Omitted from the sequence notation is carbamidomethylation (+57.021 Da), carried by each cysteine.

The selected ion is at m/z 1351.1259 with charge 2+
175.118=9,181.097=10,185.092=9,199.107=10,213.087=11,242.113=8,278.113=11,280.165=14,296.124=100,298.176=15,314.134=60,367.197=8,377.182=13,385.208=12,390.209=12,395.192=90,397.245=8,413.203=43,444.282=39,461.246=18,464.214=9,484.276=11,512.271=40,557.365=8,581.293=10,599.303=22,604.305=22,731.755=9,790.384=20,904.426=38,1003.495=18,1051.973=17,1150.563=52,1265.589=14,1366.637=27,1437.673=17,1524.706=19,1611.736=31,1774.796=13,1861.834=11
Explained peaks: 296.124 [b3-H2O] | 395.192 [b4-H2O] | 314.134 [b3] | 1150.563 [y9] | 413.203 [b4] | 512.271 [b5] | 904.426 [y7] | 1611.736 [y14] | 1366.637 [y11] | 604.305 [y5] | 599.303 [b6] | 790.384 [y6] | 1524.706 [y13] | 461.246 [y4] | 1003.495 [y8] | 1437.673 [y12] | 1051.973 [y19++] | 298.176 [internal PTV] | 280.165 [internal PTV-H2O] | 1265.589 [y10] | 1774.796 [y15] | 390.209 [y3] | 385.208 [a4] | 484.276 [a5] | 213.087 [b2] | 1861.834 [y16] | 181.097 [internal PT-H2O] | 199.107 [internal PT] | 581.293 [b6-H2O] | 185.092 [a2] | 175.118 [y1] | 242.113 [internal SPG] | 397.245 [internal PTVV]
Rank 1: DPTVVSPGSSYSSATDFVNWE[Methyl]ATNR
How sure: 90%
Modifications: methylation on E21
Molecular formula: C117H173N31O43
Theoretical neutral mass: 2700.2304 Da
Precursor error: +2.6 ppm
Measured neutral mass: 2700.237 Da
Residues the ladder does not order: D1-P2, P7-S9, T23-N24

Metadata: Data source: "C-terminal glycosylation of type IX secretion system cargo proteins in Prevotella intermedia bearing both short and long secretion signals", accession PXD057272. The material is from Prevotella intermedia ATCC 25611 = DSM 20706. The sample: strain: ATCC 25611; medium: brain-heart infusion and tryptic soy broth with hemin, vitamin K and cysteine; time: 24 h growth. The enzyme used for digestion was trypsin. The instrument in this experiment was Orbitrap Fusion Lumos.